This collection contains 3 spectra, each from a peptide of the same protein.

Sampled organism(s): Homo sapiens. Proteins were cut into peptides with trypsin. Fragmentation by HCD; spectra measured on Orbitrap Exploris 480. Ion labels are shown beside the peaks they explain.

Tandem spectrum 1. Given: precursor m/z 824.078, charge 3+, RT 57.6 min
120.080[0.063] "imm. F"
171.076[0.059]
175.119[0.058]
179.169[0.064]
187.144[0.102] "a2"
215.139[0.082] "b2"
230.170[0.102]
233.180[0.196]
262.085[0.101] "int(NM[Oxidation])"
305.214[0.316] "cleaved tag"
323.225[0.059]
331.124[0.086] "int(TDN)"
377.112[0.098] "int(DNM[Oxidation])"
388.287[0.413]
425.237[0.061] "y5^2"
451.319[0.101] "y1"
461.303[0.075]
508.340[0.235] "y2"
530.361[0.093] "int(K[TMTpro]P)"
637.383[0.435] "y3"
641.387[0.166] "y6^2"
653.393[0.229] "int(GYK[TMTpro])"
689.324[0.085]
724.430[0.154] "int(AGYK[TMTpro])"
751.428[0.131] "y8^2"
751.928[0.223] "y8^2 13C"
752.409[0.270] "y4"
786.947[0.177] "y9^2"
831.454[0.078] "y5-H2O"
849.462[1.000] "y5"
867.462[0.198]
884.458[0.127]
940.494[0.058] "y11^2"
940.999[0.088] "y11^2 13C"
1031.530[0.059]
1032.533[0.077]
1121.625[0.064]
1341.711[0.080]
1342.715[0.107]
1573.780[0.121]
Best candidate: ITDNM[Oxidation]FC[Carbamidomethyl]AGYK[TMTpro]PDEGK[TMTpro] (0.99)

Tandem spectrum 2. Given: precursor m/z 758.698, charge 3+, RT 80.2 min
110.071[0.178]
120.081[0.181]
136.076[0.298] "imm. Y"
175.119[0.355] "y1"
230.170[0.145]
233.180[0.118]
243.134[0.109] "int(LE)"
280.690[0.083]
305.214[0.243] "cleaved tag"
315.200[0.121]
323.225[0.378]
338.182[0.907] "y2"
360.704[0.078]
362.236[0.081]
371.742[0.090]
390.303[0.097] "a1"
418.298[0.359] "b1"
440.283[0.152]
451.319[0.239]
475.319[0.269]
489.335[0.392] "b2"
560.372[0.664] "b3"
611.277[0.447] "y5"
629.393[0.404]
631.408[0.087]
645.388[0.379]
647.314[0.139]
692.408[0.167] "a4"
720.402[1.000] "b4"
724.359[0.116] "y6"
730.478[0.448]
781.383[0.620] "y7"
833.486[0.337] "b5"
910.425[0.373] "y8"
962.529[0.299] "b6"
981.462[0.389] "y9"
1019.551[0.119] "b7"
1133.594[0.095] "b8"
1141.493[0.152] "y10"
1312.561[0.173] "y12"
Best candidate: [TMTpro]-LAAC[Carbamidomethyl]LEGNC[Carbamidomethyl]AEGLGTN[Deamidated]YR (0.98)

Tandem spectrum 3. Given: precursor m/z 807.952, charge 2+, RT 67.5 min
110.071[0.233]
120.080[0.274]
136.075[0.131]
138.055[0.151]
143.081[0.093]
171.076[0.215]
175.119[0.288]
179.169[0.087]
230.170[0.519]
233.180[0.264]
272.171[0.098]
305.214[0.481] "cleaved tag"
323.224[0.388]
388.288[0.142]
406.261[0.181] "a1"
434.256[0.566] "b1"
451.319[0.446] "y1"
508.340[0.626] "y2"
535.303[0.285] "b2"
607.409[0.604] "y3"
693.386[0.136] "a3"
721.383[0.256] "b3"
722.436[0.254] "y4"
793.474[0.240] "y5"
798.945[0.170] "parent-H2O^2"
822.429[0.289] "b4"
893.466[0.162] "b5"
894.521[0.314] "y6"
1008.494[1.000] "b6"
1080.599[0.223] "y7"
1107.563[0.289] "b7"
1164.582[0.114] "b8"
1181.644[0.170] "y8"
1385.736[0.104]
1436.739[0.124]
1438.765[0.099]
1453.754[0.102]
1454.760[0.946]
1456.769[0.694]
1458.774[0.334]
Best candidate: [TMTpro]-ETWTAN[Deamidated]VGK[TMTpro] (0.99)

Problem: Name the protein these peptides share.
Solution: Prothrombin (F2, P00734).

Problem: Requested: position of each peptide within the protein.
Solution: LAACLEGNCAEGLGTNYR (100-117), ETWTANVGK (509-517), ITDNMFCAGYKPDEGK (544-559).

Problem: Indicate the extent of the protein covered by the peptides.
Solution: 43 of 622 amino acid residues (7%).